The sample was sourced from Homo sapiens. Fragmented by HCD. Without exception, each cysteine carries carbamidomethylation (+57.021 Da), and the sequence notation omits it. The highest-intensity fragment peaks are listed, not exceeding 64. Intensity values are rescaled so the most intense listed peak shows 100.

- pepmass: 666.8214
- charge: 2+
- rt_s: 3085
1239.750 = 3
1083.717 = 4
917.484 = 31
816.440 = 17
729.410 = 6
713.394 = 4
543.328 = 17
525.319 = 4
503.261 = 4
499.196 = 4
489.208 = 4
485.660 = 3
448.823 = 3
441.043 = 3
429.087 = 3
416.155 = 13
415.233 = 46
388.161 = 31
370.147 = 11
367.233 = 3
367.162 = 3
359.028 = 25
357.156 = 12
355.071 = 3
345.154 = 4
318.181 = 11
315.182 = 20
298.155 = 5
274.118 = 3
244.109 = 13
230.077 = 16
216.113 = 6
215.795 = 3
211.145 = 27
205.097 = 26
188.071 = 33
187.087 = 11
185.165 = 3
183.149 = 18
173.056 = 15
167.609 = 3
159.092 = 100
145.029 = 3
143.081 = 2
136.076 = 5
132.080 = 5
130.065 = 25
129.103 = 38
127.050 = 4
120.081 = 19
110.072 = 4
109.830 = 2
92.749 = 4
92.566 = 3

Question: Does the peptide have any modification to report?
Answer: Yes, the peptide is modified: deamidation on N1.

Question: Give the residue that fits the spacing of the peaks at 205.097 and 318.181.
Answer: The step is 113.084; leucine or isoleucine (L/I) has residue mass 113.084 and matches it.

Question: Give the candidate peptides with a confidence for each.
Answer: N[Deamidated]GGWTSWKPLW (very high)

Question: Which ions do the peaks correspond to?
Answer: 159.09 -> Imm-W | 173.06 -> b2 | 183.15 -> internal-PL-CO | 187.09 -> y1-H2O | 205.10 -> y1 | 211.15 -> internal-PL | 216.11 -> internal-GW-CO | 230.08 -> b3 | 244.11 -> internal-GW | 274.12 -> internal-SW | 315.18 -> internal-WK | 318.18 -> y2 | 345.15 -> internal-GWT | 388.16 -> a4 | 415.23 -> y3 | 416.16 -> b4 | 499.20 -> b5-H2O | 503.26 -> internal-TSWK | 525.32 -> y4-H2O | 543.33 -> y4 | 729.41 -> y5 | 816.44 -> y6 | 917.48 -> y7

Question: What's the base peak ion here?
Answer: The ion Imm-W accounts for m/z 159.092: the immonium ion of tryptophan.

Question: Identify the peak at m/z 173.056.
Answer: The identity of the m/z 173.056 peak is b2: the first 2 residues (NG), charge 1+.